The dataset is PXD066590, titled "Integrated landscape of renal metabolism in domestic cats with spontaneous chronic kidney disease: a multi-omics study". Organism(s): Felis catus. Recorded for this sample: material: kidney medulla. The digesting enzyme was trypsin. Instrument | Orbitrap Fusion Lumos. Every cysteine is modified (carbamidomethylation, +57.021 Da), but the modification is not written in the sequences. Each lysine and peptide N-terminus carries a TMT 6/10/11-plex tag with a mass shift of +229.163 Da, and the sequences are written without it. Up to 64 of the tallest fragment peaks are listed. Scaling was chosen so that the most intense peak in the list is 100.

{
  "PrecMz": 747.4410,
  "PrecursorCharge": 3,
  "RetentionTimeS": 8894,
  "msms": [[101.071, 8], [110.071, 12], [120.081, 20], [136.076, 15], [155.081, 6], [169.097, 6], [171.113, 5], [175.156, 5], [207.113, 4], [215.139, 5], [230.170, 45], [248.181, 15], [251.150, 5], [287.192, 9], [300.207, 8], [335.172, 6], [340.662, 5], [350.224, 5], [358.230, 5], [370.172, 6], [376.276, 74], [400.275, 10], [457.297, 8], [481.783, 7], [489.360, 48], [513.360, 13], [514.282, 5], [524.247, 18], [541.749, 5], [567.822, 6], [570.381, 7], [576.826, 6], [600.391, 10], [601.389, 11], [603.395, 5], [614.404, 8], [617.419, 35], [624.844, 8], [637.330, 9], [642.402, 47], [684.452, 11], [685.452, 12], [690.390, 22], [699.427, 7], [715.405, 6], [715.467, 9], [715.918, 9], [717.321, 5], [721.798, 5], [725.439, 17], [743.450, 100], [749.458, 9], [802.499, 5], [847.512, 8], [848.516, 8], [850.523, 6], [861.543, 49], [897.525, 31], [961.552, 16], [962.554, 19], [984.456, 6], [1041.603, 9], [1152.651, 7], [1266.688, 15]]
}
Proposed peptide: GLLETPGPTGNILMQLK (almost certain)
PTMs: only the fixed ones; Theoretical neutral mass: 2239.3016 Da; Precursor mass error: -0.2 ppm; Matched intensity: 60%
Fragment annotation:
376.276,y(1)
489.360,y(2)
617.419,y(3)
861.543,y(5)
287.192,b(1)
400.275,b(2)
513.360,b(3)
642.402,b(4)
743.450,b(5)
897.525,b(7)
1152.651,b(10)
1266.688,b(11)
600.391,y(3)-NH3
725.439,b(5)-H2O
614.404,a(4)
155.081,int. PG
370.172,int. PTGN
524.247,int. PGPTGN
101.071,immonium Q
230.170,intact tag